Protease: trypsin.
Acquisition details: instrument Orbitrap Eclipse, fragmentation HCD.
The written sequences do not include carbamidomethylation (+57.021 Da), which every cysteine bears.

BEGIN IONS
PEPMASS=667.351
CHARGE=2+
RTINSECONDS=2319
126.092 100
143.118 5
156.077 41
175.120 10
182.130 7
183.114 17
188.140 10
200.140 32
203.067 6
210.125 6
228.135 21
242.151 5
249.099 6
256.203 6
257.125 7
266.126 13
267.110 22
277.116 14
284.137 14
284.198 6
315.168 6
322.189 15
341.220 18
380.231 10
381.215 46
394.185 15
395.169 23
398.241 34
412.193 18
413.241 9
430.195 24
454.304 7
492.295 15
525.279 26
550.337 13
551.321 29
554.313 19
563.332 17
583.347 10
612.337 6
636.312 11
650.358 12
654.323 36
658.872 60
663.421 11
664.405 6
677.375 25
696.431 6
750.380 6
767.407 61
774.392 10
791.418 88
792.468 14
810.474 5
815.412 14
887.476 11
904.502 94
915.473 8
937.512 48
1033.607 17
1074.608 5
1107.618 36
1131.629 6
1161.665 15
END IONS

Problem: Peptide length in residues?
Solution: 11 residues long.

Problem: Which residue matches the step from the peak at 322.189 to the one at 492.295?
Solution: They sit 170.106 apart, and that matches lysine (K) with acetylation (residue mass 170.106).

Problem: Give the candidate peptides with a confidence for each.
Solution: DSGK(ac)LNNAK(ac)FR (prob. 90%)

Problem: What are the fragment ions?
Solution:
ion	m/z
imm. K(ac)-NH3	126.092
imm. K(ac)	143.118
y1	175.120
b2	203.067
int. SGK(ac)	315.168
y2	322.189
int. GK(ac)L	341.220
int. K(ac)LN	398.241
b4	430.195
y3	492.295
y4	563.332
y5	677.375
y6-NH3	774.392
y6	791.418
y7-NH3	887.476
y7	904.502
y8	1074.608
y9	1131.629

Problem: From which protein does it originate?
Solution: Protein translocation protein SEC63 (SEC63, P14906), residues 314 to 324.

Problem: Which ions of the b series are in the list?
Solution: b2 and b4.